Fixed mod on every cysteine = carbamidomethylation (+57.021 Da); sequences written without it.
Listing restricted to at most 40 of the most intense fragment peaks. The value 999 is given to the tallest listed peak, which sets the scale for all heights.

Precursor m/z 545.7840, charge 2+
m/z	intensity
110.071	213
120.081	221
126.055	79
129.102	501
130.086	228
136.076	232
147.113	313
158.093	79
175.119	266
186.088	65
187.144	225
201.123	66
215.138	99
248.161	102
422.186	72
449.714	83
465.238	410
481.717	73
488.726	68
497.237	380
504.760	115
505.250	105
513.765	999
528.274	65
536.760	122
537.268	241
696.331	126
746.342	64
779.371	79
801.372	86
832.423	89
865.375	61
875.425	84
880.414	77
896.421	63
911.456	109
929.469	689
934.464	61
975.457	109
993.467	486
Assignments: y1 +R 175.119; y7 934.464; b4 528.274; b5 +W(+31.99) 746.342; y1-NH3 158.093; parent-NH3++ 537.268
Suggested sequence: RLEEW(+31.99)LGR
ID confidence: 40%
Runners-up: anything else [60%]

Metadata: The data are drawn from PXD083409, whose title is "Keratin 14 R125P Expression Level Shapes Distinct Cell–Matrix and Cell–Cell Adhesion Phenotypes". Sample: Homo sapiens. Conditions of this sample: material: integrin adhesion complexes from keratinocytes; time: 72 h culture; extract: DTBP-crosslinked integrin adhesion complex isolation, in-gel trypsin digestion. Peptides were produced with trypsin as the protease. Instrument for these spectra: Q Exactive HF.